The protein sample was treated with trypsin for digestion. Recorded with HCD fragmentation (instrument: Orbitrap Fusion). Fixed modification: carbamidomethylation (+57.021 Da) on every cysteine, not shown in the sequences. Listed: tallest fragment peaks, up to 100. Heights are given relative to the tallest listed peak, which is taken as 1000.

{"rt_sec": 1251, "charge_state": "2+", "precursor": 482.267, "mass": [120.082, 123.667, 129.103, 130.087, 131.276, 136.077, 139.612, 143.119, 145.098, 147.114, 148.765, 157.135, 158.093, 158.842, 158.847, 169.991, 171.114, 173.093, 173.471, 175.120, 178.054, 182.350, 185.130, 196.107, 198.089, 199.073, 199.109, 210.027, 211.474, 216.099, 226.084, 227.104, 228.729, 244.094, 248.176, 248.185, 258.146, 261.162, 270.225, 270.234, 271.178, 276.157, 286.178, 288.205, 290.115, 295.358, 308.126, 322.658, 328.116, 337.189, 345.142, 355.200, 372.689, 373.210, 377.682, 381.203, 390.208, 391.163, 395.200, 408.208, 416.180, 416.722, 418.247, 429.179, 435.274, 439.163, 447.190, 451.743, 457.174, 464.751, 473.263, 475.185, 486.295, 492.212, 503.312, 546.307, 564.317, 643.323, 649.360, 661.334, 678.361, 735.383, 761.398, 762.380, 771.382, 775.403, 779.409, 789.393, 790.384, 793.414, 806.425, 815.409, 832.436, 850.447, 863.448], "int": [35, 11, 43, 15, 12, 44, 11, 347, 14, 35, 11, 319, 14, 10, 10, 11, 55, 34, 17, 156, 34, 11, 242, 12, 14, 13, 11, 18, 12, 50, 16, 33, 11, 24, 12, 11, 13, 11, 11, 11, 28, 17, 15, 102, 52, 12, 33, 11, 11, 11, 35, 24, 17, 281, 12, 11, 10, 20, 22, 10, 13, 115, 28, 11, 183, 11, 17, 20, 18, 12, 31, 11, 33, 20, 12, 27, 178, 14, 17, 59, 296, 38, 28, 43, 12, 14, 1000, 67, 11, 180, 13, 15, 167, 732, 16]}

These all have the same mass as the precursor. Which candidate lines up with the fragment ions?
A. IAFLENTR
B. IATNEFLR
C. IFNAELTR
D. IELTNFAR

B: IATNEFLR.

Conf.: 99%
Marked peaks:
| m/z | ion |
|---|---|
| 120.082 | F immonium |
| 145.098 | AT-CO internal |
| 157.135 | a2 |
| 158.093 | y1-NH3 |
| 173.093 | AT internal |
| 175.120 | y1 |
| 185.130 | b2 |
| 198.089 | TN-H2O internal |
| 216.099 | TN internal |
| 226.084 | NE-H2O internal |
| 244.094 | NE internal |
| 261.162 | FL internal |
| 271.178 | y2-NH3 |
| 286.178 | b3 |
| 288.205 | y2 |
| 345.142 | TNE internal |
| 381.203 | y6-H2O²⁺ |
| 390.208 | y6²⁺ |
| 391.163 | NEF internal |
| 416.180 | ATNE internal |
| 416.722 | y7-H2O²⁺ |
| 418.247 | y3-NH3 |
| 435.274 | y3 |
| 473.263 | p-H2O²⁺ |
| 492.212 | TNEF internal |
| 546.307 | y4-H2O |
| 564.317 | y4 |
| 661.334 | y5-NH3 |
| 678.361 | y5 |
| 761.398 | y6-H2O |
| 762.380 | y6-NH3 |
| 779.409 | y6 |
| 832.436 | y7-H2O |
| 850.447 | y7 |